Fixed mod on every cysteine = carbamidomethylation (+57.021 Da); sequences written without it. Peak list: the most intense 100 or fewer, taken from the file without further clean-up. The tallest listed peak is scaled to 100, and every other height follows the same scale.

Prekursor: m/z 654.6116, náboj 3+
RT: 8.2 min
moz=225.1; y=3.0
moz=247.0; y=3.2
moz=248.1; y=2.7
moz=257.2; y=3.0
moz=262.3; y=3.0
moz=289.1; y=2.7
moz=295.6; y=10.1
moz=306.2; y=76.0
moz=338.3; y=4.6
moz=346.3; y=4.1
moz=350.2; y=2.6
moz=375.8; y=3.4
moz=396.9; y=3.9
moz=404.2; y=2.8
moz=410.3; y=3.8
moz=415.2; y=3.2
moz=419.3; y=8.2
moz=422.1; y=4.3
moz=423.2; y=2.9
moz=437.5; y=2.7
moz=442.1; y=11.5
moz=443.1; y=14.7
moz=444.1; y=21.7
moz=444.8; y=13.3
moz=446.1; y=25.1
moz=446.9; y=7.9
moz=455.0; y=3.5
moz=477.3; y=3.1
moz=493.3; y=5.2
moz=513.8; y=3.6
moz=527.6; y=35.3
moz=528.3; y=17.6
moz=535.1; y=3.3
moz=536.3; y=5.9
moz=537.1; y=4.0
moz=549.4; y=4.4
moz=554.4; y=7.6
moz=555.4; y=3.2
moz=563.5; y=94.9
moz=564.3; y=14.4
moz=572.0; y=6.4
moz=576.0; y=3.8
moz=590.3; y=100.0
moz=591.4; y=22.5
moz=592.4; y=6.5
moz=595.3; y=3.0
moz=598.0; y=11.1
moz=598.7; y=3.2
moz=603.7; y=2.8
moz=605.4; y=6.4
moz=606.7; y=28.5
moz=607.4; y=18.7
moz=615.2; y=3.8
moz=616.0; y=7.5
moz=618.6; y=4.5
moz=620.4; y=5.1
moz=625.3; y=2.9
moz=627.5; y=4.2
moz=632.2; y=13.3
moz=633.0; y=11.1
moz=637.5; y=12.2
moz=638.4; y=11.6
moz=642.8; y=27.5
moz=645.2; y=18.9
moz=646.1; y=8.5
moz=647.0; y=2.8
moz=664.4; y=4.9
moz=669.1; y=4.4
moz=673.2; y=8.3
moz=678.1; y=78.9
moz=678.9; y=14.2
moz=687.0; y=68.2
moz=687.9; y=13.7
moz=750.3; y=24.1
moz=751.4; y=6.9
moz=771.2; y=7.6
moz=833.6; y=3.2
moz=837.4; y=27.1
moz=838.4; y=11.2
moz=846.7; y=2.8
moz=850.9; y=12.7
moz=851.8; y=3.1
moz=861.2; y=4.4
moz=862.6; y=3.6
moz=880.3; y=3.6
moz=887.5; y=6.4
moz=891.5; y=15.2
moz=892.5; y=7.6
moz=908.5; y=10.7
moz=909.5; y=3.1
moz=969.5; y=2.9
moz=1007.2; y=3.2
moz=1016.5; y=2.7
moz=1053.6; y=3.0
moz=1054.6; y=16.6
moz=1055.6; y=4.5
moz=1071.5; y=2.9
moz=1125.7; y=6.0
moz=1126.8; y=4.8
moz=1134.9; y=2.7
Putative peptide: SHTHEDIAYASCPACSR (confidence 99%)
Mass error: -1.3 ppm; Backbone bonds with an ion: 9 of 16; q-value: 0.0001; Protein's organism: Trypanosoma brucei; Observed mass: 1960.813 Da
Matched peaks: b2 (225.1), y5(2+) (295.6), y3-H2O (404.2), y7(2+) (419.3), y3 (422.1), y4 (493.3), b9(2+) (527.6), y9(2+) (536.3), b10(2+) (563.5), y5 (590.3), y5+i (591.4), b11-H2O(2+) (598.0), b11(2+) (606.7), b12-H2O(2+) (678.1), b12(2+) (687.0), y6 (750.3), y6+i (751.4), y7 (837.4), y7+i (838.4), b15(2+) (850.9), b8 (891.5), b8+i (892.5), y8 (908.5), y8+i (909.5), b9 (1054.6), b9+i (1055.6), y9 (1071.5)

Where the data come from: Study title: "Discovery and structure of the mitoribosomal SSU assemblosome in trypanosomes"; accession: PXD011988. Sample source (organism): Trypanosoma brucei brucei TREU927. Recorded for this sample: strain: TREU927; material: affinity-purified mitoribosomal small subunit assembly intermediate. The peptides result from digestion with trypsin. Instrument for these spectra: LTQ Orbitrap Elite. Fragment masses are of low resolution, good to about 0.5 m/z.